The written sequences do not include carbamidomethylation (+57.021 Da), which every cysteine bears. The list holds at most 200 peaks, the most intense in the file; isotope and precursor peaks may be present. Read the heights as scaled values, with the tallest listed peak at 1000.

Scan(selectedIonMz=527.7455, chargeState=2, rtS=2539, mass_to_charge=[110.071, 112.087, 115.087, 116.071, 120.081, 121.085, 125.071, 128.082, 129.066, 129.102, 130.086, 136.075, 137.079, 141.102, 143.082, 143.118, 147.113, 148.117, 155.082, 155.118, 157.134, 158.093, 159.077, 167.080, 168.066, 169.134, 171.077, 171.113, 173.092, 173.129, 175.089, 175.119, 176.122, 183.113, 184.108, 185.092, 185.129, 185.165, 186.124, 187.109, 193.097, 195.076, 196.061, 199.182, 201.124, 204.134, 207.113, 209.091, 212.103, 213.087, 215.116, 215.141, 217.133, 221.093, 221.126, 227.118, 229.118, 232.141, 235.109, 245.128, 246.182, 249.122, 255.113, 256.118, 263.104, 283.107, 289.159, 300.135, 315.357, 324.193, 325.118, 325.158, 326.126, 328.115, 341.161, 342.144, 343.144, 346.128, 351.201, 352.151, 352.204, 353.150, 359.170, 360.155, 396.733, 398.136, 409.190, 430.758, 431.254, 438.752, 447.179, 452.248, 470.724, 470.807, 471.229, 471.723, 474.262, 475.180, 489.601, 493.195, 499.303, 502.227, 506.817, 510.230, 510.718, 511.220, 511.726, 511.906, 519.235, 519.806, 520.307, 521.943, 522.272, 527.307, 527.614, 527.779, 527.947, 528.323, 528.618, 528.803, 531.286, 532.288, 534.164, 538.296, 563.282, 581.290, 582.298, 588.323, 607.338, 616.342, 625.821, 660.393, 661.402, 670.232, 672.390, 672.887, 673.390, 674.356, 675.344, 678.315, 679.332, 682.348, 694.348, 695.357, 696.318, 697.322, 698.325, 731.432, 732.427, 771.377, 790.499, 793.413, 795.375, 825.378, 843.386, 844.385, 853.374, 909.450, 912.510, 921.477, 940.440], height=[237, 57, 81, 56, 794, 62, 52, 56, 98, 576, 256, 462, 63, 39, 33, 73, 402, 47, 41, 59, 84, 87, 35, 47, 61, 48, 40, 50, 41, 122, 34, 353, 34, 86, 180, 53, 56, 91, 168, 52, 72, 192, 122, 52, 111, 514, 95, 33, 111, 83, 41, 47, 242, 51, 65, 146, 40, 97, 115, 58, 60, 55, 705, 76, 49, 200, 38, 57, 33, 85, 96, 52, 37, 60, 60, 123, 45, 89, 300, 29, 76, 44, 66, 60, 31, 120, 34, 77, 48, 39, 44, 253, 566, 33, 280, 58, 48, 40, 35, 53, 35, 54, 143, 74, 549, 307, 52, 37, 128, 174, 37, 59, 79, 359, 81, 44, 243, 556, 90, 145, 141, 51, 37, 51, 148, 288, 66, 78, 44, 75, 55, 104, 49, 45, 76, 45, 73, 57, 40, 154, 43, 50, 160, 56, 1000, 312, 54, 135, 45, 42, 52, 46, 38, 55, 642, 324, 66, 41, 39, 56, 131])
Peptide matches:
  NPFDETFGK 99%
Formula: C48H67N11O16
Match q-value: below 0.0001
Organism: Mus musculus
Precursor neutral mass: 1053.476 Da
Order not fixed by the main ion series: none
Fragment annotation: 120.081 (imm(F)); 121.085 (imm(F) isotope); 129.102 (y_1-H2O); 130.086 (y_1-NH3); 147.113 (y_1); 148.117 (y_1 isotope); 184.108 (a_2); 186.124 (y_2-H2O); 187.109 (y_2-NH3); 195.076 (b_2-NH3); 204.134 (y_2); 212.103 (b_2); 217.133 (PF-CO internal); 221.126 (TF-CO internal); 235.109 (FD-CO internal); 245.128 (PF internal); 249.122 (TF internal); 263.104 (FD internal); 341.161 (b_3-H2O); 342.144 (b_3-NH3); 343.144 (b_3-NH3 isotope); 351.201 (y_3); 352.204 (y_3 isotope); 359.170 (b_3); 360.155 (PFD internal); 452.248 (y_4); 470.724 (y_8^2+); 471.229 (y_8^2+ isotope); 493.195 (FDET internal); 519.235 (p-NH3^2+); 563.282 (y_5-H2O); 581.290 (y_5); 582.298 (y_5 isotope); 678.315 (y_6-H2O); 696.318 (y_6); 697.322 (y_6 isotope); 698.325 (y_6 2nd isotope); 825.378 (y_7-H2O); 843.386 (y_7); 844.385 (y_7 isotope); 940.440 (y_8)

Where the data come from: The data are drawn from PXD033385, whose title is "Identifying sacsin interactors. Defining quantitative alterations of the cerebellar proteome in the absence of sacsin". Species in the dataset: Homo sapiens and Mus musculus. Sample conditions: strain: C57BL/6; material: cerebellum; genotype: wild type; extract: whole tissue lysate (8 M urea); method: Orbitrap Exploris 480. Proteins were digested with trypsin. Peptides were fragmented with HCD.